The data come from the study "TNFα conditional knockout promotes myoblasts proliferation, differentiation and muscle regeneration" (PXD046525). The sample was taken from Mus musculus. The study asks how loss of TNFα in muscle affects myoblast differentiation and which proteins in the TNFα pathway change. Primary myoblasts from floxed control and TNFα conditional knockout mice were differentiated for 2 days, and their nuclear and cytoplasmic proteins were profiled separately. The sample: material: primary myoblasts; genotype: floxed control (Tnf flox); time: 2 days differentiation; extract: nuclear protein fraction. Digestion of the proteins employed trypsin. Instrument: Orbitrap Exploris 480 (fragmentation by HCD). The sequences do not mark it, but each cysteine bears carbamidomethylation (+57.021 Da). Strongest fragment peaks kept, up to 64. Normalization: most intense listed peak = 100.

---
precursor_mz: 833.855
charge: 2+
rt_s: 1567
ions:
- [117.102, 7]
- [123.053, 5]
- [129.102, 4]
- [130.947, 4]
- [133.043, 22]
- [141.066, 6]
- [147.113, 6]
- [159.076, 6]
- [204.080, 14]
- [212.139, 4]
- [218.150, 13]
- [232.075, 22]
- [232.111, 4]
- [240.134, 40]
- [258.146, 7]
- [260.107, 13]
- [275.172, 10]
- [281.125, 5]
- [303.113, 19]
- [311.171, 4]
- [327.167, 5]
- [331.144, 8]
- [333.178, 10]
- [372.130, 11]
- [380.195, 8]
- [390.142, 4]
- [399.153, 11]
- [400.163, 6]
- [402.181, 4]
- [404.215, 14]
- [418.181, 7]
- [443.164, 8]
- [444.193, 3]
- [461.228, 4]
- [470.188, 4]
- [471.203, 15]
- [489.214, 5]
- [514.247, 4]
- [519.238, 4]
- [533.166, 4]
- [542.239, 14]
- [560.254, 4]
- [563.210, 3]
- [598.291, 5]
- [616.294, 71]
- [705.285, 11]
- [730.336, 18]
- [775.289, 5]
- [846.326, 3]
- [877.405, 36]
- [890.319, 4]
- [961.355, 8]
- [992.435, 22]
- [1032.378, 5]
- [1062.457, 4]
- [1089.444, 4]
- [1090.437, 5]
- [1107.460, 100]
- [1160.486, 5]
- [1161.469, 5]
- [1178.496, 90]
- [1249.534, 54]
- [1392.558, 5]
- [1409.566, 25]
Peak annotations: 147.113 = y(1) | 218.150 = y(2) | 333.178 = y(3) | 404.215 = y(4) | 519.238 = y(5) | 616.294 = y(6) | 730.336 = y(7) | 877.405 = y(8) | 992.435 = y(9) | 1107.460 = y(10) | 1178.496 = y(11) | 1249.534 = y(12) | 1409.566 = y(13) | 705.285 = y(13) 2+ | 159.076 = b(2) | 258.146 = b(3) | 418.181 = b(4) | 489.214 = b(5) | 560.254 = b(6) | 129.102 = y(1)-H2O | 598.291 = y(6)-H2O | 1089.444 = y(10)-H2O | 1090.437 = y(10)-NH3 | 1160.486 = y(11)-H2O | 1161.469 = y(11)-NH3 | 141.066 = b(2)-H2O | 240.134 = b(3)-H2O | 400.163 = b(4)-H2O | 471.203 = b(5)-H2O | 542.239 = b(6)-H2O | 204.080 = internal-CA-CO | 232.075 = internal-CA | 232.111 = internal-VC-CO | 260.107 = internal-VC | 303.113 = internal-CAA | 331.144 = internal-VCA | 399.153 = internal-PDAD | 402.181 = internal-VCAA | 470.188 = internal-PDADA | 133.043 = immonium C(cam)
Best hit: GTVCAAN(deam)DFNPDADAK, very high
Modified residues: deamidation on N7 | Chemical formula: C68H103N19O28S | Calculated mass: 1665.6941 Da | Explained intensity: 85%